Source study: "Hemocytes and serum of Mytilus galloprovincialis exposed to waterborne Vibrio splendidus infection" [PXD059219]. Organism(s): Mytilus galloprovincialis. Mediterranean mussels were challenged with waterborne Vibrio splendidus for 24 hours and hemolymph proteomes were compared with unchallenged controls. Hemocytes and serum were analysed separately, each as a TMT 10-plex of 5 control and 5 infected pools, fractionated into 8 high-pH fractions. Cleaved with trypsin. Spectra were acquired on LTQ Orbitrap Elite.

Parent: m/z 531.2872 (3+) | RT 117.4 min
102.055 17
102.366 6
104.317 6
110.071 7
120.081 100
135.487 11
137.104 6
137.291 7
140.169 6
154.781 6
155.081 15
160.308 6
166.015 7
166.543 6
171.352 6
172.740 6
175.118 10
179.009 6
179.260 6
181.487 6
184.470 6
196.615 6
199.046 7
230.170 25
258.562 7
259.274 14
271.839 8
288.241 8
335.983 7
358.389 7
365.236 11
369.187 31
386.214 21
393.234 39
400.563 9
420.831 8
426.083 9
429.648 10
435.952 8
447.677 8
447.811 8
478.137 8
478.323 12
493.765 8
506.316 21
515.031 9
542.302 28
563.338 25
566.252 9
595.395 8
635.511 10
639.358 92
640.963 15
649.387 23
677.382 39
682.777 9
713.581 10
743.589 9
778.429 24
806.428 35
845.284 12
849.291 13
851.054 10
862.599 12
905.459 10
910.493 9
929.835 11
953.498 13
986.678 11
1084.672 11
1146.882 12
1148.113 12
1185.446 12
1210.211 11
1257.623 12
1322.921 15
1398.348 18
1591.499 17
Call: (+229.16)-YIGNEFPGVPNR [99%]
Chemical formula: C70[13C]4H111N18[15N]O20; Calculated mass: 1590.8357 Da; Precursor error: +2.5 ppm; Explained intensity: 52%; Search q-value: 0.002; Protein: Matrix metalloproteinase-14 (Membrane-inserted) (MGAL_10B064187, A0A8B6GWE8); Organism: Mytilus galloprovincialis; Residues the ladder does not order: G8-V9, P10-N11
Labelled peaks:
mz,ion
102.055,immonium E
120.081,immonium F
155.081,PG internal
175.118,y1
230.170,cleaved tag
365.236,a1
369.187,y3-NH3
386.214,y3
393.234,b1
478.323,a2
506.316,b2
542.302,y5
563.338,b3
639.358,y6
649.387,a4
677.382,b4
778.429,a5
806.428,b5
953.498,b6